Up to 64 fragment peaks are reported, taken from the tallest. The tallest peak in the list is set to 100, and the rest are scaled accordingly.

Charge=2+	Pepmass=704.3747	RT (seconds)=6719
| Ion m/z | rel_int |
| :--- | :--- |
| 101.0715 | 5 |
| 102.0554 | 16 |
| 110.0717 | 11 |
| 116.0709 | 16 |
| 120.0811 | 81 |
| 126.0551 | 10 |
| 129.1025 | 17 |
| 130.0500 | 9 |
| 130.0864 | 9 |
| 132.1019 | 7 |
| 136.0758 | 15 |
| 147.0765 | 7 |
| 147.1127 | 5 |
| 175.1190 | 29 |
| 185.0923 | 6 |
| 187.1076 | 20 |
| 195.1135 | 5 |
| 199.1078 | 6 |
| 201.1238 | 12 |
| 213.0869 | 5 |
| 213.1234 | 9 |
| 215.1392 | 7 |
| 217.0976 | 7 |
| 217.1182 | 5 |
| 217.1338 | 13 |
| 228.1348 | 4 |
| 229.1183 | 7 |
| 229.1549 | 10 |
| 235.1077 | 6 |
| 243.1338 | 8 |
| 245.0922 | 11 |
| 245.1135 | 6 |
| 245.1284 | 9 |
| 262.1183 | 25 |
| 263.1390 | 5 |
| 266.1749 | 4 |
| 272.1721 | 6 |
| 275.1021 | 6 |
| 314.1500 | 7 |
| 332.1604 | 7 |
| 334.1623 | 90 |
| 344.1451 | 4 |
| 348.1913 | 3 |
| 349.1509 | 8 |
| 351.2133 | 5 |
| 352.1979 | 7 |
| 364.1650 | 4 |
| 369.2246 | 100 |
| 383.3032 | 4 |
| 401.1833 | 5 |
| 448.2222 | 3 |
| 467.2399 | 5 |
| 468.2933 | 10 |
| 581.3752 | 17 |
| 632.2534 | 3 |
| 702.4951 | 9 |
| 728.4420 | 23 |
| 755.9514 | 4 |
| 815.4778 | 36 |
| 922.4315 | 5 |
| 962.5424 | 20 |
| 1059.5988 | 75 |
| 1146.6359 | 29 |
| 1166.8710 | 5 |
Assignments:
- 175.1190: y1 +R
- 272.1721: y2 +P
- 369.2246: y3 +P
- 468.2933: y4 +V
- 581.3752: y5 +L
- 728.4420: y6 +F
- 815.4778: y7 +S
- 962.5424: y8 +F
- 1059.5988: y9 +P
- 1146.6359: y10 +S
- 262.1183: b2 +FN
- 349.1509: b3 +S
- 351.2133: y3-18
- 352.1979: y3-17
- 245.0922: b2-17
- 185.0923: int. SP
- 195.1135: int. PP
- 217.0976: int. FS-18
- 217.1338: int. PF-28
- 235.1077: int. FS
- 245.1284: int. PF
- 314.1500: int. SPF-18
- 332.1604: int. SPF
- 348.1913: int. SFL
- 120.0811: imm F
Ranking:
1. FNSPFSFLVPPR: almost certain
Formula: C69H98N16O16
Precursor error: +0.1 ppm
Share of listed intensity explained: 59%
Backbone bonds with an ion: 10 of 11
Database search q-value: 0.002
Order not fixed by the main ion series: F1-N2

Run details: Cleavage enzyme: trypsin. The mass spectrometer used for acquisition was Q Exactive.